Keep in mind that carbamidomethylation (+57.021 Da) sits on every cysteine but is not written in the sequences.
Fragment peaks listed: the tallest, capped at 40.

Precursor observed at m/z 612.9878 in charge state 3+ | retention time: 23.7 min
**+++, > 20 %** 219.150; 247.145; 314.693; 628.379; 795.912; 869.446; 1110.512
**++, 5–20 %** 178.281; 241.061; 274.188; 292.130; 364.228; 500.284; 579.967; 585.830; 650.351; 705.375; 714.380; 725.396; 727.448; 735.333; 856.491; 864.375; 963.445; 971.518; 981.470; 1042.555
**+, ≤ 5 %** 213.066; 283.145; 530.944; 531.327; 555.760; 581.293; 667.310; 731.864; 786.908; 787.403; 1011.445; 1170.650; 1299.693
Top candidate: VFYQEKADEVPVREK
Confidence: secure
PTMs: none | Monoisotopic mass: 1835.9418 Da | Precursor mass error: -0.1 ppm | Explained intensity: 85%
Labelled peaks: 531.33 = y4 | 628.38 = y5 | 314.69 = y5(2+) | 727.45 = y6 | 364.23 = y6(2+) | 856.49 = y7 | 971.52 = y8 | 1042.56 = y9 | 1170.65 = y10 | 585.83 = y10(2+) | 1299.69 = y11 | 650.35 = y11(2+) | 714.38 = y12(2+) | 795.91 = y13(2+) | 530.94 = y13(3+) | 869.45 = y14(2+) | 579.97 = y14(3+) | 247.15 = b2 | 667.31 = b5 | 981.47 = b8 | 1110.51 = b9 | 555.76 = b9(2+) | 705.38 = y12-18(2+) | 786.91 = y13-18(2+) | 787.40 = y13-17(2+) | 219.15 = a2 | 292.13 = int. YQ

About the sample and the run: Enzyme: trypsin. These spectra were measured on Orbitrap Fusion Lumos.